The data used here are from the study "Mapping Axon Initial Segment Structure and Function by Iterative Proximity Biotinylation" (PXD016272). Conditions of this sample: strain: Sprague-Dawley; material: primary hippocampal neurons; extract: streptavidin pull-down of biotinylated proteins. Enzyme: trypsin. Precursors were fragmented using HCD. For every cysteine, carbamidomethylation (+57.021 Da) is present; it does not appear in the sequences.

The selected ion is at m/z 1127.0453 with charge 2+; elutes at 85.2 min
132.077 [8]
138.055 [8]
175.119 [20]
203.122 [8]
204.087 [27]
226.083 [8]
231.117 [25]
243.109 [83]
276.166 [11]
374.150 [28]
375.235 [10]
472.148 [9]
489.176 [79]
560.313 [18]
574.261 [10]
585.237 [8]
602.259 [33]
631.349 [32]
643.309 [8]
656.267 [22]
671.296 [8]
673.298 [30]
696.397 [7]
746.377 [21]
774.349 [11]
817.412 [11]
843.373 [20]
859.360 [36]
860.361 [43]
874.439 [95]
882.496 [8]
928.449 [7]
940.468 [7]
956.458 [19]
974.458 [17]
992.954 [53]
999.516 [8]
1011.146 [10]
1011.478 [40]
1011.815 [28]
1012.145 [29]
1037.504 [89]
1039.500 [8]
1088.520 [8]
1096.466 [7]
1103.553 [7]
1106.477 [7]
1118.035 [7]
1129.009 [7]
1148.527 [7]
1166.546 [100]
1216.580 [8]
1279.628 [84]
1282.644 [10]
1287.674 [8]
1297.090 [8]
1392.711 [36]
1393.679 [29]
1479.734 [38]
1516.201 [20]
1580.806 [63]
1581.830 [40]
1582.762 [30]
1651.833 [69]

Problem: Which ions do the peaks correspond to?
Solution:
  1166.546 y11
  874.439 y9
  1037.504 y10
  1279.628 y12
  243.109 b2
  489.176 b4
  1651.833 y16
  1580.806 y15
  1479.734 y14
  1392.711 y13
  602.259 b5
  631.349 y6
  673.298 b6
  374.150 b3
  656.267 b6-NH3
  746.377 y7
  843.373 b8-H2O
  175.119 y1
  956.458 b9-H2O
  560.313 y5
  974.458 b9
  774.349 b7
  817.412 y8
  276.166 y2
  375.235 y3
  472.148 b4-NH3
  585.237 b5-NH3
  1216.580 b11
  226.083 b2-NH3
  1118.035 parent-H2O²⁺
  940.468 y18²⁺
  1148.527 y11-H2O

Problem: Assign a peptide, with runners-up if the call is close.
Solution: NQMDIATSLLEYGADANAVTR, very strong, 99%

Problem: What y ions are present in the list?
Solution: y1, y2, y3, y5, y6, y7, y8, y9, y10, y11, y12, y13, y14, y15, y16 and y18.